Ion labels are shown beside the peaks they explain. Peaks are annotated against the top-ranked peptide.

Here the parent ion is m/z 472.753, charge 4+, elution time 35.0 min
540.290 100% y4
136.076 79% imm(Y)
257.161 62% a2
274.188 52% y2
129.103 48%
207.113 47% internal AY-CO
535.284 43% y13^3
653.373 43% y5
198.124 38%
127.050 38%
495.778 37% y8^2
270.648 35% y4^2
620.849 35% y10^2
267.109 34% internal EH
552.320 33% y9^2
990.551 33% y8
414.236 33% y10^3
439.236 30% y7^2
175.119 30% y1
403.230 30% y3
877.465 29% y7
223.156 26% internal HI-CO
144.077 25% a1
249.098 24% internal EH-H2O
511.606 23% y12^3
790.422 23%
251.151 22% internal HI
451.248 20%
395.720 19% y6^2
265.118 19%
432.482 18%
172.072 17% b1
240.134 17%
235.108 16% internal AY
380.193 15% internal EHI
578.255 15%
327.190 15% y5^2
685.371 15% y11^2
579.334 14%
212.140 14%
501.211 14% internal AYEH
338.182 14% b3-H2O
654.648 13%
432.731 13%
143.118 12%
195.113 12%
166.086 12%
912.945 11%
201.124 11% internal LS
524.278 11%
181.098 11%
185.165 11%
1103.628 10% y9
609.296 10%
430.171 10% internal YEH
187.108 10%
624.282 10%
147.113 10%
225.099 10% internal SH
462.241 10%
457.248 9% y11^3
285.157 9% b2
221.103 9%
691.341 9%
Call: (+57.02)-NIAYEHILSHLHEVR (prob. 0.90)
Calculated mass: 1886.9751 Da; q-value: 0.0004; Neutral mass: 1886.983 Da; Residues whose order the peaks leave open: none

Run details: Sample source (organism): Homo sapiens. Cleavage enzyme: trypsin. Mass spectrometer Q Exactive, fragmentation HCD.